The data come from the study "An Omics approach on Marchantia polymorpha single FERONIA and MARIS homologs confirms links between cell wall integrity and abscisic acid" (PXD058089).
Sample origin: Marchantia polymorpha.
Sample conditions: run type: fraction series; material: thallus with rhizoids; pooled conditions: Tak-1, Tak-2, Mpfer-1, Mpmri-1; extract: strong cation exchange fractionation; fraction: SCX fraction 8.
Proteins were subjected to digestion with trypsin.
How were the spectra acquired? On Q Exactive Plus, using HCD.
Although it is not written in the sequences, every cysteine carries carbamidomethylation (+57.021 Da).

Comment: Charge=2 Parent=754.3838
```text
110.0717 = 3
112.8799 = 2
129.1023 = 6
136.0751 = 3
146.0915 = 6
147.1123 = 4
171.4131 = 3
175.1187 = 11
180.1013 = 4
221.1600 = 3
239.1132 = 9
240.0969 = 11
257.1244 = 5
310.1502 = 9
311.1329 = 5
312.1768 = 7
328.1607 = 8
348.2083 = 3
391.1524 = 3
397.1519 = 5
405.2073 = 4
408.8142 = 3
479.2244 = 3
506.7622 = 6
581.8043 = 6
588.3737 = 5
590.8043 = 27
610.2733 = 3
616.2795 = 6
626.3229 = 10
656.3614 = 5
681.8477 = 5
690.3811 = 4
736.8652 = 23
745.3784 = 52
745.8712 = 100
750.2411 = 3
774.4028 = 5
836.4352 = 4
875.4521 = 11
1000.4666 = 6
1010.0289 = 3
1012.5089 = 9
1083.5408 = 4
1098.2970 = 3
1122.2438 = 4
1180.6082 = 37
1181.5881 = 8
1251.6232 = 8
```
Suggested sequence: QQAPAHTQQLTER
Confidence in the match: 99%
Formula: C62H102N22O22; Error: -0.6 ppm; Matched intensity: 74%; Bond coverage: 8 of 12; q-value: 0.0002; Protein match: Uncharacterized protein (AXG93_374s1170, A0A176WHS5); Residues: 143-155; Taxon: Marchantia polymorpha; Order not shown by the fragments: Q8-L10, T11-E12
Matched peaks:
- precursor-NH3 2+, 745.8712
- precursor-H2O 2+, 745.3784
- y10, 1180.6082
- y10 2+, 590.8043
- y7, 875.4521
- b2-NH3, 240.0969
- y1, 175.1187
- y11 2+, 626.3229
- y8, 1012.5089
- b2-H2O, 239.1132
- b3-H2O, 310.1502
- b3, 328.1607
- y11, 1251.6232
- b6-NH3, 616.2795
- y8 2+, 506.7622
- y10-H2O 2+, 581.8043
- b2, 257.1244
- y6, 774.4028
- b3-NH3, 311.1329
- y12-NH3 2+, 681.8477
- y3, 405.2073
- y9, 1083.5408
- b5-NH3, 479.2244
- H immonium, 110.0717